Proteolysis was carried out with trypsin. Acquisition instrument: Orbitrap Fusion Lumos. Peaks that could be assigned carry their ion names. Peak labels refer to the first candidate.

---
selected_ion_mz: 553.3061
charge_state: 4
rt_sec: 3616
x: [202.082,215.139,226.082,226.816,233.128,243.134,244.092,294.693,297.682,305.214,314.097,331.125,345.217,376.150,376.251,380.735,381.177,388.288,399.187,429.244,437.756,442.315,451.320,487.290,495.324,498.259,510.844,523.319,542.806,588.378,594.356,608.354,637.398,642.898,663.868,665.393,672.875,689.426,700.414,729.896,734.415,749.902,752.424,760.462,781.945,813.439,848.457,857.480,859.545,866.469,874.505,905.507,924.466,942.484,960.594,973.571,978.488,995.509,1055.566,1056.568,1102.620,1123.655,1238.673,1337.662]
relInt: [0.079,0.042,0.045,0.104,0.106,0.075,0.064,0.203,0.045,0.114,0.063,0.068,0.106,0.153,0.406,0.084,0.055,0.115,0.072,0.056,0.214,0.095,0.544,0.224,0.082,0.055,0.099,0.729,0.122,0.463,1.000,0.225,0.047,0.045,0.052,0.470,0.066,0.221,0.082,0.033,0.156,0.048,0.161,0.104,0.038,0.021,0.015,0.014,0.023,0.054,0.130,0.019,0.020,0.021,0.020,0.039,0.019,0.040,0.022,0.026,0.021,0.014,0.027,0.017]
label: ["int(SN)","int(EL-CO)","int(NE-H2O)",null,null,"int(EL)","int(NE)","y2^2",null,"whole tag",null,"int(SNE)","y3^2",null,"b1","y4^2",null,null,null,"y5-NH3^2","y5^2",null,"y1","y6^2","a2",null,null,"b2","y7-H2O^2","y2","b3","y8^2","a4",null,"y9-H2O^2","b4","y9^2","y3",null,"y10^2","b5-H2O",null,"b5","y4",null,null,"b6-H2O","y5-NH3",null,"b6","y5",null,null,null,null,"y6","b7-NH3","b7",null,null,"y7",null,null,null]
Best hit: [+304.2071]-AFAASNELEVNATHK[+304.2071] [almost certain, 99%]
Modifications: a TMTpro tag on the N-terminus and a TMTpro tag on K15
Monoisotopic mass: 2209.1988 Da
Matched intensity: 82%
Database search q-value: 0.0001
Order not fixed by the main ion series: none